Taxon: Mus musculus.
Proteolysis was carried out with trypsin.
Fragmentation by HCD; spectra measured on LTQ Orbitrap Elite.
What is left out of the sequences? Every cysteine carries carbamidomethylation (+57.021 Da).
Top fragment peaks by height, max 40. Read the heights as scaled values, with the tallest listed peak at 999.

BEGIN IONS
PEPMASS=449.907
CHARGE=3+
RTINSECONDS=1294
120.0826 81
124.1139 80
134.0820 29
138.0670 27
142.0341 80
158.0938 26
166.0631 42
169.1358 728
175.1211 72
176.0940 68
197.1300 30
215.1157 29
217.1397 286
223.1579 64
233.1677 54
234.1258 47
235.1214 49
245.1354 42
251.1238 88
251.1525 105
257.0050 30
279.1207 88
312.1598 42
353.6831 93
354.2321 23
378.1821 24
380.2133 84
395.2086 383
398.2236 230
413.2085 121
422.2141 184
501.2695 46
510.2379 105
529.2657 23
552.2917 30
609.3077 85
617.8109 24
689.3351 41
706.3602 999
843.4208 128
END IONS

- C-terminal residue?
  Residue: arginine (R).

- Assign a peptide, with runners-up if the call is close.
  LMFLHPVDYGR
Reliability: 0.90
Other possibilities: none

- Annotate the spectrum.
  120.0826: immonium F
158.0938: y1-NH3
169.1358: int PV-CO
175.1211: y1
197.1300: int PV
215.1157: y2-NH3
217.1397: a2
223.1579: int LH-CO
235.1214: int HP
245.1354: b2
251.1238: int MF-CO
251.1525: int LH
279.1207: int MF
312.1598: int PVD
353.6831: y6 2+
378.1821: y3-NH3
395.2086: y3
398.2236: int FLH
413.2085: y7-H2O 2+
422.2141: y7 2+
510.2379: y4
529.2657: int MFLH
552.2917: y9 2+
609.3077: y5
617.8109: y10 2+
689.3351: y6-NH3
706.3602: y6
843.4208: y7